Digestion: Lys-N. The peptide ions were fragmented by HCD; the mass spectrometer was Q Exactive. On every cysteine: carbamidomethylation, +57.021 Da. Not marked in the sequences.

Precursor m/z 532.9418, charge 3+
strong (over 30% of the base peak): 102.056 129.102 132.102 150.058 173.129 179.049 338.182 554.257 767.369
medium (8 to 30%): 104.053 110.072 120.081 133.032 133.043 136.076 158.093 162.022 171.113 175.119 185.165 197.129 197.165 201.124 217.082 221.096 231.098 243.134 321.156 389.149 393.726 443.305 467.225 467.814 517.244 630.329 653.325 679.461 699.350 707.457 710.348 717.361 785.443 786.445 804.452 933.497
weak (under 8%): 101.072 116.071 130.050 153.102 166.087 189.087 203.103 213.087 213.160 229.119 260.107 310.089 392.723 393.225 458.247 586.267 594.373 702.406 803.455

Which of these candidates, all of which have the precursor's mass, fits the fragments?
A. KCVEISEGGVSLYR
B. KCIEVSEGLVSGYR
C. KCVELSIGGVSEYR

Selected: C, KCVELSIGGVSEYR.

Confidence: 99%
Fragment assignments: immonium E 102.056 | immonium C(cam) 133.043 | immonium Y 136.076 | y1-NH3 158.093 | y1 175.119 | y2-NH3 321.156 | y2 338.182 | internal CVE 389.149 | y3 467.225 | b4 517.244 | y4 554.257 | b5 630.329 | y5 653.325 | b6-H2O 699.350 | y6 710.348 | b6 717.361 | y7 767.369